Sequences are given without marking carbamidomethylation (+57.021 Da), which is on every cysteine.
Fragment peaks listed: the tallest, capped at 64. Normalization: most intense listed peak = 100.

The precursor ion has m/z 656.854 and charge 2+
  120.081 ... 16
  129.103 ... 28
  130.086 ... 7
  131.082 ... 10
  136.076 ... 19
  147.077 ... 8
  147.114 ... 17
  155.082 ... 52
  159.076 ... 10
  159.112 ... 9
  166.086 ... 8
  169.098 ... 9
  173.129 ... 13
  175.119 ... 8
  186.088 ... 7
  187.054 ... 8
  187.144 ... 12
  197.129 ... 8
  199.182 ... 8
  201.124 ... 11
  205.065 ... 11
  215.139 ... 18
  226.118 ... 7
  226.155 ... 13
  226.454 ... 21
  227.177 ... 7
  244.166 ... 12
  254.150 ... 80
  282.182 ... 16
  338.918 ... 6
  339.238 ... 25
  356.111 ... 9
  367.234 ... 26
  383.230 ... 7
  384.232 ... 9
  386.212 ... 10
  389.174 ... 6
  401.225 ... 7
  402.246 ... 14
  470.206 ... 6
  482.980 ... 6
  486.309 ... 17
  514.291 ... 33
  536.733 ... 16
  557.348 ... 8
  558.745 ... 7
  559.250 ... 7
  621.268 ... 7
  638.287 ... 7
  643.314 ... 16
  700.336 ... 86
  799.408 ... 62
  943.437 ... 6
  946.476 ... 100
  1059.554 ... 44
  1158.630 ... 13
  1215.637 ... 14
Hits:
  PGVIFVGEGAPNR, probability 0.99
Monoisotopic mass: 1311.6935 Da; Cleavages seen: 9 of 12; Measured neutral mass: 1311.693 Da; Residues the ladder does not order: E8-A10, P11-N12
Labelled peaks:
  120.081 ... 16 [immonium F]
  129.103 ... 28 [n/a]
  130.086 ... 7 [n/a]
  131.082 ... 10 [n/a]
  136.076 ... 19 [n/a]
  147.077 ... 8 [n/a]
  147.114 ... 17 [n/a]
  155.082 ... 52 [b2]
  159.076 ... 10 [n/a]
  159.112 ... 9 [n/a]
  166.086 ... 8 [n/a]
  169.098 ... 9 [AP internal]
  173.129 ... 13 [n/a]
  175.119 ... 8 [y1]
  186.088 ... 7 [n/a]
  187.054 ... 8 [n/a]
  187.144 ... 12 [n/a]
  197.129 ... 8 [n/a]
  199.182 ... 8 [n/a]
  201.124 ... 11 [n/a]
  205.065 ... 11 [n/a]
  215.139 ... 18 [n/a]
  226.118 ... 7 [GAP internal]
  226.155 ... 13 [a3]
  226.454 ... 21 [n/a]
  227.177 ... 7 [n/a]
  244.166 ... 12 [n/a]
  254.150 ... 80 [b3]
  282.182 ... 16 [n/a]
  338.918 ... 6 [n/a]
  339.238 ... 25 [a4]
  356.111 ... 9 [n/a]
  367.234 ... 26 [b4]
  383.230 ... 7 [n/a]
  384.232 ... 9 [n/a]
  386.212 ... 10 [y3]
  389.174 ... 6 [n/a]
  401.225 ... 7 [n/a]
  402.246 ... 14 [n/a]
  470.206 ... 6 [n/a]
  482.980 ... 6 [n/a]
  486.309 ... 17 [n/a]
  514.291 ... 33 [n/a]
  536.733 ... 16 [n/a]
  557.348 ... 8 [n/a]
  558.745 ... 7 [n/a]
  559.250 ... 7 [n/a]
  621.268 ... 7 [n/a]
  638.287 ... 7 [n/a]
  643.314 ... 16 [y6]
  700.336 ... 86 [y7]
  799.408 ... 62 [y8]
  943.437 ... 6 [n/a]
  946.476 ... 100 [y9]
  1059.554 ... 44 [y10]
  1158.630 ... 13 [y11]
  1215.637 ... 14 [y12]

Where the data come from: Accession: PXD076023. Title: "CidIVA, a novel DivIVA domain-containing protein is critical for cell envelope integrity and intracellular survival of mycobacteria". Experimental condition: organism: Mycobacterium smegmatis; material: cell lysate immunoprecipitate; treatment: anti-FLAG pull-down; time: 12 h growth. The peptides result from digestion with trypsin. The fragmentation method was HCD, and the measurements were made on orbitrap.